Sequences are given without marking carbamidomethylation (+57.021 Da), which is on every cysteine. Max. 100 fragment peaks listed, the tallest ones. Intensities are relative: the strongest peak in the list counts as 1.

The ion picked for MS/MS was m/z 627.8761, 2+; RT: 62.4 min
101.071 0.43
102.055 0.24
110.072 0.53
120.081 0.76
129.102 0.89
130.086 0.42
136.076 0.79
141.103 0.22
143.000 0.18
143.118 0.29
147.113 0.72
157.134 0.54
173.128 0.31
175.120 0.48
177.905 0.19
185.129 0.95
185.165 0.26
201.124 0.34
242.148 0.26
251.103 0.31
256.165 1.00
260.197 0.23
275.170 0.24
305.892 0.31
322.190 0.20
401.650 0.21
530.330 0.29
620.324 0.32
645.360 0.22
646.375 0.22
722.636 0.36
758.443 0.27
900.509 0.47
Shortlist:
  LAAVAAIN(deam)AAIQK - 0.99
Calculated monoisotopic mass: 1253.7343 Da | Precursor error: +2.6 ppm | Intensity explained: 50% | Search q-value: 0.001 | Taxon: Mus musculus | Order taken from the database: L1-A2, A9-I11
Peak annotations: 101.071 [Imm-Q] | 129.102 [y1-H2O] | 130.086 [y1-NH3] | 147.113 [y1] | 157.134 [a2] | 185.129 [b2] | 242.148 [AAV internal] | 256.165 [b3] | 275.170 [y2] | 530.330 [y5] | 645.360 [y6] | 758.443 [y7] | 900.509 [y9]

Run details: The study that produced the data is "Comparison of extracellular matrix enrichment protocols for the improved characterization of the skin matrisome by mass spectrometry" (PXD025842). Taxon: Mus musculus. Recorded for this sample: material: back skin; extract: enzymatic decellularization (phospholipase A2). Digestion enzyme: trypsin. Instrument = Q Exactive HF.